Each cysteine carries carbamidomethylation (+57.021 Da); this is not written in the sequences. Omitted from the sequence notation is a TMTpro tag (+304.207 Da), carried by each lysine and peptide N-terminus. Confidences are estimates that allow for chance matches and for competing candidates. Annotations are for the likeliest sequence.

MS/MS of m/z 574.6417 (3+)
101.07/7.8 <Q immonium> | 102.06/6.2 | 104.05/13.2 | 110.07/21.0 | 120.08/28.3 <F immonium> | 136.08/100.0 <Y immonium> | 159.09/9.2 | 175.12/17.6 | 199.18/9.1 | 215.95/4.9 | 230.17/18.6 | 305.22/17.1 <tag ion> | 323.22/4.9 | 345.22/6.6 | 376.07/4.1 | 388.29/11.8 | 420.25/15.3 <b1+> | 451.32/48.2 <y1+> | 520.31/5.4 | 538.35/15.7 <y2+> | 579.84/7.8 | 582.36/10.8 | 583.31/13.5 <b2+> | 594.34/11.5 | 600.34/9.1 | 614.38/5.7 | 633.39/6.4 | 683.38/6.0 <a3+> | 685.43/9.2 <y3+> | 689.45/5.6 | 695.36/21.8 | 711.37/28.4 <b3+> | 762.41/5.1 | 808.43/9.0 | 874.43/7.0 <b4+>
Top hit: DYQYYFSK - almost certain
Mods: only the fixed ones; Formula: C70[13C]14H118N12[15N]4O22; Mass error: +4.4 ppm; Share of listed intensity explained: 57%; Backbone bonds with an ion: 7 of 7; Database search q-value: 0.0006; Taxon: Mus musculus

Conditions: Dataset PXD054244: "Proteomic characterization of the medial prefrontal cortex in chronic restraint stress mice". Organism of origin: Mus musculus. Experimental condition: material: medial prefrontal cortex. Protein cleavage by trypsin. Acquisition was done on Orbitrap Fusion Lumos.